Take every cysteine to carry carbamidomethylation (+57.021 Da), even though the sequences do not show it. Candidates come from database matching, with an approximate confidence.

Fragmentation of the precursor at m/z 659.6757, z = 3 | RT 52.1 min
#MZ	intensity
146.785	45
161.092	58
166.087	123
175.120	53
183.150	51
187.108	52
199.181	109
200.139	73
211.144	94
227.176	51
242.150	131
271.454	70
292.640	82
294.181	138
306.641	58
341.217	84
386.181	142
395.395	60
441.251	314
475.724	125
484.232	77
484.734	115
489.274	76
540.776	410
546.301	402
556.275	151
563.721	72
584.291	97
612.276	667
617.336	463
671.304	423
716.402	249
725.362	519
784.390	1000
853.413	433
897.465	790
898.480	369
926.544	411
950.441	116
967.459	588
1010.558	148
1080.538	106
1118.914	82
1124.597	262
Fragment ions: 199.181 is int. LL-CO | 227.176 is int. LL | 242.150 is int. LQ | 294.181 is y2 | 306.641 is b5^2 | 341.217 is int. NLL | 386.181 is b3 | 441.251 is y3 | 475.724 is b8-NH3^2 | 484.232 is b8^2 | 540.776 is b9^2 | 556.275 is y4 | 612.276 is b5 | 671.304 is y5 | 725.362 is b6 | 784.390 is y6 | 853.413 is b7 | 897.465 is y7 | 950.441 is b8-NH3 | 967.459 is b8 | 1010.558 is y8 | 1080.538 is b9 | 1124.597 is y9
Leading candidate: DRNPELQNLLLDDFFK
ID confidence: secure, 99%
PTMs: none
Molecular formula: C89H137N23O28
Monoisotopic mass: 1976.0003 Da
Precursor mass error: +2.5 ppm
Share of listed intensity explained: 69%
Bonds covered: 11 of 15
Organism: Homo sapiens
Neutral mass: 1976.005 Da
Residues the ladder does not order: D1-N3, P4-E5, F15-K16

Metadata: The sample was prepared from Homo sapiens. The sample: run type: fraction series; strain: MHCC97H; material: cells; health: hepatocellular carcinoma; method: Q Exactive, data-dependent LC-MS/MS; fraction: fraction 11. Fragmentation | HCD.